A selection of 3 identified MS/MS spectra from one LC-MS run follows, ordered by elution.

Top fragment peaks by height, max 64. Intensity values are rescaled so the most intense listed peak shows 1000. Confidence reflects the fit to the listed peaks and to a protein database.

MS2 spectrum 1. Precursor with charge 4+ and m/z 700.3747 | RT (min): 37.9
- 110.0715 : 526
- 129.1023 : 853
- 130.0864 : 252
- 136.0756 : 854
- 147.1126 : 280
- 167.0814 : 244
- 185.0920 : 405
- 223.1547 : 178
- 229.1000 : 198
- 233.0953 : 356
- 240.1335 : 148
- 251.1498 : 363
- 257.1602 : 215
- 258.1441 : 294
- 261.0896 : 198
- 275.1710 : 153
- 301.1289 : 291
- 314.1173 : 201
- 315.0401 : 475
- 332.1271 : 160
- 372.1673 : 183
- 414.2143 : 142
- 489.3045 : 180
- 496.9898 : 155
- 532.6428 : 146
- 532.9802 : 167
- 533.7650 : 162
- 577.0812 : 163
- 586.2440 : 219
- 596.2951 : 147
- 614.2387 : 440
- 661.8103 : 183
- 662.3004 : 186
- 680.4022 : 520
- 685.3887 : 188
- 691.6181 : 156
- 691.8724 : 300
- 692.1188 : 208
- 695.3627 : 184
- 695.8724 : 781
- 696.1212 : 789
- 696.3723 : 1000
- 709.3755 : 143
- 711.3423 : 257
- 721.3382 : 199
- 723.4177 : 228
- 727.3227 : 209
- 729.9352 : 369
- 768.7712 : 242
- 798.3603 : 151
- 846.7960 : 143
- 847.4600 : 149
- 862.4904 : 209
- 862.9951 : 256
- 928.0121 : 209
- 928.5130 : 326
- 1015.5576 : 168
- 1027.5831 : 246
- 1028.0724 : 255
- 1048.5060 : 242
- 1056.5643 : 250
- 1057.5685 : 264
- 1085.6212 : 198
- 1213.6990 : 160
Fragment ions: 110.0715 = immonium H, 129.1023 = y1-18, 130.0864 = y1-17, 136.0756 = immonium Y, 147.1126 = y1, 223.1547 = int HL-28, 233.0953 = a2, 251.1498 = int HL, 257.1602 = y2-18, 258.1441 = y2-17, 261.0896 = b2, 275.1710 = y2, 301.1289 = int YH, 314.1173 = b3-18, 332.1271 = b3, 372.1673 = int AYH, 414.2143 = int YHL, 489.3045 = y4, 532.6428 = y14^3, 532.9802 = y14^3 M+1, 614.2387 = b5-18, 661.8103 = b12-18^2, 662.3004 = b12-17^2, 680.4022 = y12^2, 685.3887 = y19^3, 695.8724 = parent-18^4, 696.1212 = parent-17^4, 696.3723 = parent-17^4 M+1, 711.3423 = b13-18^2, 727.3227 = b6-18, 729.9352 = y13^2, 768.7712 = y21^3, 798.3603 = b7-18, 846.7960 = y23^3, 862.4904 = y16^2, 862.9951 = y16^2 M+1, 928.0121 = y17^2, 928.5130 = y17^2 M+1, 1027.5831 = y19^2
Shortlist: {"EMAYHLAKMGAHVVVTARSKETLQK": "firm, 99%"}
Calculated mass: 2797.4731 Da
Cleavages seen: 12 of 24

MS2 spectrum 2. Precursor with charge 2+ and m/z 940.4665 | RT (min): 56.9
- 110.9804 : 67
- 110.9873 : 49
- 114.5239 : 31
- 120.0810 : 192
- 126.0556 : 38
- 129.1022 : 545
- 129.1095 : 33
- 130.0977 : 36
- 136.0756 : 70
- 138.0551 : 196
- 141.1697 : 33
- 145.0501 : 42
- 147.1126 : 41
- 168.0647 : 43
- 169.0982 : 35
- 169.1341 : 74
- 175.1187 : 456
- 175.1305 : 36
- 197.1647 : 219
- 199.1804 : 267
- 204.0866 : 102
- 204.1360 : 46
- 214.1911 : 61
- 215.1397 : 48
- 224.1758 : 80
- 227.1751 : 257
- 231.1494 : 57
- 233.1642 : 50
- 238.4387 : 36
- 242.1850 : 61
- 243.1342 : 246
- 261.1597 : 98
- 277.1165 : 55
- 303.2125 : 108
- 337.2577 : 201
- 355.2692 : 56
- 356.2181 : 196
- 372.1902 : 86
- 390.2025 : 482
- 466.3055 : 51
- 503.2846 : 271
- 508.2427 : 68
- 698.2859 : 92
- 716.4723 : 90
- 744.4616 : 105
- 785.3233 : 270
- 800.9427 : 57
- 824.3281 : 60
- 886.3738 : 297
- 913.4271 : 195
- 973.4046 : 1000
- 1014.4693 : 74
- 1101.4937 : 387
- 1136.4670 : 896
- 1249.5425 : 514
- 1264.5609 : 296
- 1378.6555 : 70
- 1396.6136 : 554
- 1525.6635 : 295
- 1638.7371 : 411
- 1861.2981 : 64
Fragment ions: 120.0810 = immonium F, 136.0756 = immonium Y, 175.1187 = y1, 199.1804 = int IL-28, 214.1911 = a2, 215.1397 = int LE-28, 224.1758 = b2-18, 227.1751 = int IL, 233.1642 = int FL-28, 242.1850 = b2, 243.1342 = int LE, 261.1597 = int FL, 277.1165 = int EF, 337.2577 = b3-18, 355.2692 = b3, 356.2181 = int ILE, 372.1902 = int LEF-18, 390.2025 = int LEF, 466.3055 = b4-18, 503.2846 = int ILEF, 698.2859 = y5, 716.4723 = a6, 744.4616 = b6, 785.3233 = y6, 886.3738 = y7, 973.4046 = y8, 1136.4670 = y9, 1249.5425 = y10, 1396.6136 = y11, 1525.6635 = y12, 1638.7371 = y13
Shortlist: {"KILEFLYSTSYNMDR": "firm, 99%"}
Calculated mass: 1878.9186 Da
Cleavages seen: 10 of 14

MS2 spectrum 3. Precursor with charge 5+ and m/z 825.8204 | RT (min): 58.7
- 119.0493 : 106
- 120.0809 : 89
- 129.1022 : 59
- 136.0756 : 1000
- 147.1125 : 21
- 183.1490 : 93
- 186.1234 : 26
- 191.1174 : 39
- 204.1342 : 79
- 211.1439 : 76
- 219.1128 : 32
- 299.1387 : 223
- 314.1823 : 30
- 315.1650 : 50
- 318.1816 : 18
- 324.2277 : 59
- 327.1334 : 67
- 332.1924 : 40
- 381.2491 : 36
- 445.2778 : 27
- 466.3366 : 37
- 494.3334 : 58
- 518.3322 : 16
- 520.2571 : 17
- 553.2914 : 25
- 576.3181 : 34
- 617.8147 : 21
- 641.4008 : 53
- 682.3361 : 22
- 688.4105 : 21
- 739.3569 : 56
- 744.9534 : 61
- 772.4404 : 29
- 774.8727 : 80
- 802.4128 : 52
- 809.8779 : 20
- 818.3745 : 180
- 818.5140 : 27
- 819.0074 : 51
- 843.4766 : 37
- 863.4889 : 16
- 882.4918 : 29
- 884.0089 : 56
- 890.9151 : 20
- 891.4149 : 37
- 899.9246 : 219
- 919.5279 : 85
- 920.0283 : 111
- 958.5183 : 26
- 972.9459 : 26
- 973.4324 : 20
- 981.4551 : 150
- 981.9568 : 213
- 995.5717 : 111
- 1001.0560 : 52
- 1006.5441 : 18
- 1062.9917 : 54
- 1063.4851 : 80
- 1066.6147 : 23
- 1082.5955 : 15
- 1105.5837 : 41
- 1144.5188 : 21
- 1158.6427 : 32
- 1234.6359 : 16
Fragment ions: 120.0809 = immonium F, 129.1022 = y1-18, 136.0756 = immonium Y, 147.1125 = y1, 183.1490 = int LP-28, 186.1234 = y2-18, 191.1174 = a2, 204.1342 = y2, 211.1439 = int LP, 219.1128 = b2, 299.1387 = int YY-28, 314.1823 = y3-18, 315.1650 = y3-17, 318.1816 = int GLF, 324.2277 = int LLP, 327.1334 = int YY, 332.1924 = y3, 381.2491 = int PILG, 445.2778 = y4, 494.3334 = int PILGL, 518.3322 = int KYLL, 553.2914 = y9^2, 576.3181 = y5, 617.8147 = y10^2, 641.4008 = int PILGLF, 682.3361 = y11^2, 688.4105 = b12^2, 739.3569 = y12^2, 744.9534 = b13^2, 774.8727 = y13^2, 802.4128 = y7, 809.8779 = y14-17^2, 882.4918 = b7, 884.0089 = b15^2, 890.9151 = y15-18^2, 891.4149 = y15-17^2, 899.9246 = y15^2, 919.5279 = b16^2, 920.0283 = b16^2 M+1, 958.5183 = y8, 972.9459 = y16-17^2, 981.4551 = y16^2, 981.9568 = y16^2 M+1, 995.5717 = b8, 1001.0560 = b17^2, 1062.9917 = y17^2, 1063.4851 = y17^2 M+1, 1082.5955 = b18^2, 1105.5837 = y9, 1144.5188 = y18^2, 1234.6359 = y10
Shortlist: {"AFMKKYLLPILGLFMAYYYYSANEEFRPEMLQGK": "firm, 99%"}
Calculated mass: 4124.0654 Da
Cleavages seen: 22 of 33

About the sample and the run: The sample comes from Homo sapiens. For digestion, trypsin was used. Frag. method: HCD.